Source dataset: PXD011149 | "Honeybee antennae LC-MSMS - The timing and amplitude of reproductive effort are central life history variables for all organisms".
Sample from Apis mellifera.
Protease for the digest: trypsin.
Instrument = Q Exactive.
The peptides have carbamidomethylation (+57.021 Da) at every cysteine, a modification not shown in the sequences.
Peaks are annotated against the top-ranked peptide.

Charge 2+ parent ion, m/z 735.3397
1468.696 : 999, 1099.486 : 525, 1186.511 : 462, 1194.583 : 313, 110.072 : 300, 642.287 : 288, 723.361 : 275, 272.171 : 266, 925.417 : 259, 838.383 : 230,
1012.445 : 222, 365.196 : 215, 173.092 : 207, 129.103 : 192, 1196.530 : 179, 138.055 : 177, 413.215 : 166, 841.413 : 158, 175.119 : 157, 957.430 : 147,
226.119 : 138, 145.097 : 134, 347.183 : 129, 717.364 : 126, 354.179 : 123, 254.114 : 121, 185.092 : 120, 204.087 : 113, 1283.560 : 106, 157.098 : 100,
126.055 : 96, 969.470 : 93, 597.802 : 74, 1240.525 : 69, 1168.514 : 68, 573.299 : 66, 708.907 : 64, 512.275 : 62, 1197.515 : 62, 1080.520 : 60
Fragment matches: 175.119 is y1 +R, 723.361 is y7, 838.383 is y8 +D, 925.417 is y9 +S, 1012.445 is y10 +S, 1099.486 is y11 +S, 1186.511 is y12 +S, 1283.560 is y13 +P, 642.287 is y13²⁺, 1168.514 is y12-H2O
Proposed sequence: VSPSSSSDSSSSTVR (prob. 0.99)
Modified residues: none
Formula: C56H96N18O28
Bond coverage: 8 of 14
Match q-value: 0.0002
Protein: Microtubule-associated protein futsch isoform X1 (LOC409051, A0A7M7L2Y3)
Location: 5594-5608